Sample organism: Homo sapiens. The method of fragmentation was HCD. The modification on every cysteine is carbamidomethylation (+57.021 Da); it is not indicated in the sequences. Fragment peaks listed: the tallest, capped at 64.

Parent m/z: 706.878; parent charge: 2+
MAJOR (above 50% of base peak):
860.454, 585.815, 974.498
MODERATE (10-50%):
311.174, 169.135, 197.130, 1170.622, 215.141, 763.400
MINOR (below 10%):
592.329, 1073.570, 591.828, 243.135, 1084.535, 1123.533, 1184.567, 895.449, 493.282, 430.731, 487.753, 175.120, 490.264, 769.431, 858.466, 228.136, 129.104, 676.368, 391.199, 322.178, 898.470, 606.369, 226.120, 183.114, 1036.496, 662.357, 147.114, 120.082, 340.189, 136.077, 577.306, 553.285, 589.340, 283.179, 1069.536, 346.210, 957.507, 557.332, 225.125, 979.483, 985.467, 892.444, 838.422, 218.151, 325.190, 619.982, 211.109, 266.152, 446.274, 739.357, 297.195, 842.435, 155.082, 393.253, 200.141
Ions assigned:
mz,ion
169.135,int. PV-28
175.120,y(1)
197.130,int. PV
215.141,a(2)
225.125,b(2)-18
243.135,b(2)
311.174,int. PVN
322.178,b(3)-18
340.189,b(3)
391.199,y(3)
430.731,y(8)^2
487.753,y(9)^2
490.264,y(4)
577.306,y(11)-17^2
585.815,y(11)^2
589.340,y(5)
676.368,y(6)
763.400,y(7)
860.454,y(8)
974.498,y(9)
1073.570,y(10)
1170.622,y(11)
Hits:
1) ELPVNPSSVVSER (confidence 99%)
Mods: none | Formula: C60H101N17O22 | Calculated mass: 1411.7307 Da | Share of listed intensity explained: 71% | Bonds covered: 10 of 12 | Taxon: Homo sapiens | Precursor neutral mass: 1411.741 Da